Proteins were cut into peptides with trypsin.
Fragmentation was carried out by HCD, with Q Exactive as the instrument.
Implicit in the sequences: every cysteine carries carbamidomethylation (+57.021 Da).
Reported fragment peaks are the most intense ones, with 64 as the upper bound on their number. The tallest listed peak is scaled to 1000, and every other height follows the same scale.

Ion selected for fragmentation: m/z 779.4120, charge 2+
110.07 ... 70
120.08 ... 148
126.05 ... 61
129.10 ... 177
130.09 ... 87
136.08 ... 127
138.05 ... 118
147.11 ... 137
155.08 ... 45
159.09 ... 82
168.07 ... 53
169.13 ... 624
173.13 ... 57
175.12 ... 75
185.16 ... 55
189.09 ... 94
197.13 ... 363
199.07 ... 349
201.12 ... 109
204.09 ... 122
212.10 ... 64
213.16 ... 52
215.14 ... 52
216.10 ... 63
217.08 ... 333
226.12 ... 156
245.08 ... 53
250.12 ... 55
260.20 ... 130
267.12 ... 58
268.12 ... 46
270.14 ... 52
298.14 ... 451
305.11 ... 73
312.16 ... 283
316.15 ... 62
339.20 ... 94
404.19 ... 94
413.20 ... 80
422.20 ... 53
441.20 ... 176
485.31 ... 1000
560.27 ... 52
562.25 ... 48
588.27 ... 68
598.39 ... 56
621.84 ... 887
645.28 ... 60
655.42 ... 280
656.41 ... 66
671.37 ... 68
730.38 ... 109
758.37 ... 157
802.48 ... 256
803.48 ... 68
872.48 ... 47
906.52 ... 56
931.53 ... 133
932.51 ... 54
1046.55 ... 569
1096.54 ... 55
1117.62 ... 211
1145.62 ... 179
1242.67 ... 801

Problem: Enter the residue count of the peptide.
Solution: 14 amino acid residues.

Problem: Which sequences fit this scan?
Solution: DTVPVDEFGLPQLK (confidence 0.99)

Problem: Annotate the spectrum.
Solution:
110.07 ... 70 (?)
120.08 ... 148 (imm(F))
126.05 ... 61 (?)
129.10 ... 177 (y1-18)
130.09 ... 87 (y1-17)
136.08 ... 127 (?)
138.05 ... 118 (?)
147.11 ... 137 (y1)
155.08 ... 45 (?)
159.09 ... 82 (?)
168.07 ... 53 (?)
169.13 ... 624 (int(VP-28))
173.13 ... 57 (int(TV-28))
175.12 ... 75 (?)
185.16 ... 55 (?)
189.09 ... 94 (a2)
197.13 ... 363 (int(VP))
199.07 ... 349 (b2-18)
201.12 ... 109 (int(TV))
204.09 ... 122 (?)
212.10 ... 64 (?)
213.16 ... 52 (?)
215.14 ... 52 (?)
216.10 ... 63 (?)
217.08 ... 333 (b2)
226.12 ... 156 (int(PQ))
245.08 ... 53 (int(DE))
250.12 ... 55 (?)
260.20 ... 130 (y2)
267.12 ... 58 (?)
268.12 ... 46 (?)
270.14 ... 52 (?)
298.14 ... 451 (b3-18)
305.11 ... 73 (?)
312.16 ... 283 (int(PVD))
316.15 ... 62 (b3)
339.20 ... 94 (int(LPQ))
404.19 ... 94 (?)
413.20 ... 80 (b4)
422.20 ... 53 (?)
441.20 ... 176 (int(PVDE))
485.31 ... 1000 (y4)
560.27 ... 52 (?)
562.25 ... 48 (?)
588.27 ... 68 (int(PVDEF))
598.39 ... 56 (y5)
621.84 ... 887 (y11^2+)
645.28 ... 60 (?)
655.42 ... 280 (y6)
656.41 ... 66 (?)
671.37 ... 68 (y12^2+)
730.38 ... 109 (?)
758.37 ... 157 (?)
802.48 ... 256 (y7)
803.48 ... 68 (?)
872.48 ... 47 (?)
906.52 ... 56 (?)
931.53 ... 133 (y8)
932.51 ... 54 (?)
1046.55 ... 569 (y9)
1096.54 ... 55 (?)
1117.62 ... 211 (?)
1145.62 ... 179 (y10)
1242.67 ... 801 (y11)

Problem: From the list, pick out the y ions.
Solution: y1, y2, y4, y5, y6, y7, y8, y9, y10, y11 and y12.

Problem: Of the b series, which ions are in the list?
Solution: b2, b3 and b4.

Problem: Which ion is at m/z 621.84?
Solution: It is y11^2+ at m/z 621.84: the last 11 residues (PVDEFGLPQLK), charge 2+.

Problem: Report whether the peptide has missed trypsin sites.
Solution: No site was missed.